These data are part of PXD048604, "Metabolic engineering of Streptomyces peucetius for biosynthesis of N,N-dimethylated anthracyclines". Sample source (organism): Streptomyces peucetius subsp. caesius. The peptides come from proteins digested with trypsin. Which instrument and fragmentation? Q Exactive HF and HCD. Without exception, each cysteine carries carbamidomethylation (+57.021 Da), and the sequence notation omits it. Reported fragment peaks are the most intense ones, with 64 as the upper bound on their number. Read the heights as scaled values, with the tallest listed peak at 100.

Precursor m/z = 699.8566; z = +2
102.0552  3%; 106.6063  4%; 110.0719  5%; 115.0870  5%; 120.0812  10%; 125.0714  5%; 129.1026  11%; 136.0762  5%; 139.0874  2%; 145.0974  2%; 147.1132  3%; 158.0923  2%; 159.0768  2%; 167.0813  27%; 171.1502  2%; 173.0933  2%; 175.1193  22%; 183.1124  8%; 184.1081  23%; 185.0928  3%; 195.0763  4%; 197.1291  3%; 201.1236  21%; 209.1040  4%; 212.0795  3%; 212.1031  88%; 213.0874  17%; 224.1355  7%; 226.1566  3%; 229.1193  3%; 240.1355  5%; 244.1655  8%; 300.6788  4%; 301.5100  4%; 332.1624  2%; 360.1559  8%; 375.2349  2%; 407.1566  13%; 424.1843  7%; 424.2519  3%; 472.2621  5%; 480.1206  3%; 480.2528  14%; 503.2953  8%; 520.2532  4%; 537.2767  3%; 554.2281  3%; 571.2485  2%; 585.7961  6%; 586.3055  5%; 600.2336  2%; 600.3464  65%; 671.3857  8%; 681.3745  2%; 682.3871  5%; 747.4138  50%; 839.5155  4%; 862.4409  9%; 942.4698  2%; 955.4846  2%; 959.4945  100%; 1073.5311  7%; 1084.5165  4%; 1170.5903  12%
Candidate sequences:
* EVPNPDFPGATVR [near certain, 99%]
PTMs: none
Explained intensity: 73%
Bond coverage: 9 of 12
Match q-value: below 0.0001
Observed mass: 1397.699 Da
Residues the ladder does not order: E1-V2, G9-A10, T11-V12
Ion assignments:
102.0552  3% = a1; 106.6063  4% = none; 110.0719  5% = none; 115.0870  5% = none; 120.0812  10% = F immonium; 125.0714  5% = none; 129.1026  11% = none; 136.0762  5% = none; 139.0874  2% = none; 145.0974  2% = internal AT-CO; 147.1132  3% = none; 158.0923  2% = y1-NH3; 159.0768  2% = none; 167.0813  27% = none; 171.1502  2% = none; 173.0933  2% = internal AT; 175.1193  22% = y1; 183.1124  8% = none; 184.1081  23% = internal PN-CO; 185.0928  3% = internal PD-CO; 195.0763  4% = none; 197.1291  3% = internal VP; 201.1236  21% = a2; 209.1040  4% = none; 212.0795  3% = none; 212.1031  88% = internal PN; 213.0874  17% = internal PD; 224.1355  7% = none; 226.1566  3% = none; 229.1193  3% = b2; 240.1355  5% = none; 244.1655  8% = none; 300.6788  4% = y6^2; 301.5100  4% = none; 332.1624  2% = none; 360.1559  8% = internal PDF; 375.2349  2% = y3; 407.1566  13% = none; 424.1843  7% = internal PNPD; 424.2519  3% = none; 472.2621  5% = none; 480.1206  3% = none; 480.2528  14% = y9^2; 503.2953  8% = y5; 520.2532  4% = none; 537.2767  3% = none; 554.2281  3% = none; 571.2485  2% = internal PNPDF; 585.7961  6% = y11^2; 586.3055  5% = none; 600.2336  2% = none; 600.3464  65% = y6; 671.3857  8% = none; 681.3745  2% = none; 682.3871  5% = none; 747.4138  50% = y7; 839.5155  4% = none; 862.4409  9% = y8; 942.4698  2% = y9-NH3; 955.4846  2% = none; 959.4945  100% = y9; 1073.5311  7% = y10; 1084.5165  4% = none; 1170.5903  12% = y11